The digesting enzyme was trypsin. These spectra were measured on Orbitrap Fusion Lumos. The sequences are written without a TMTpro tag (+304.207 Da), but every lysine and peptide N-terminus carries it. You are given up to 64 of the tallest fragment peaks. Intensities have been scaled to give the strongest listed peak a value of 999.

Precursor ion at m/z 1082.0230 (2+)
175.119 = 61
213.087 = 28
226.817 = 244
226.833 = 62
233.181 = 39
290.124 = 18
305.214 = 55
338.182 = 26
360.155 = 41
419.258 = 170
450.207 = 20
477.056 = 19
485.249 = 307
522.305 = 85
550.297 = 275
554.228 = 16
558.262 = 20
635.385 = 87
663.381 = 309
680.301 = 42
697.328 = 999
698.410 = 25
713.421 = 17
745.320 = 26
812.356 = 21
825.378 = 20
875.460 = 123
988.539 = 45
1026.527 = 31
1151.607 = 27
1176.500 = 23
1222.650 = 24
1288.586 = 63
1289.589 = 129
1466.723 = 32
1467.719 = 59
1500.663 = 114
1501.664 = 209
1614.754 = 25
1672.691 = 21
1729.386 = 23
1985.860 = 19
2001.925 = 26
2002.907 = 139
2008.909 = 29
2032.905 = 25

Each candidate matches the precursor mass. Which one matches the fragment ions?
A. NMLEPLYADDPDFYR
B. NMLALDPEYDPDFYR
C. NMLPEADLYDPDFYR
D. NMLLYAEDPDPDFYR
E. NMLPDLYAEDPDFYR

The answer is NMLPDLYAEDPDFYR, option E. Series b and y, matched ions: 10 for A, 10 for B, 10 for C, 10 for D and 15 for E.

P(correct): 0.99
Identified fragments:
* 175.119 = y1
* 213.087 = int(PD)
* 305.214 = intact tag
* 338.182 = y2
* 360.155 = int(PDF)
* 419.258 = b1
* 485.249 = y3
* 522.305 = a2
* 550.297 = b2
* 635.385 = a3
* 663.381 = b3
* 680.301 = y5-NH3
* 697.328 = y5
* 812.356 = y6
* 875.460 = b5
* 988.539 = b6
* 1151.607 = b7
* 1222.650 = b8
* 1288.586 = y10
* 1466.723 = b10
* 1500.663 = y12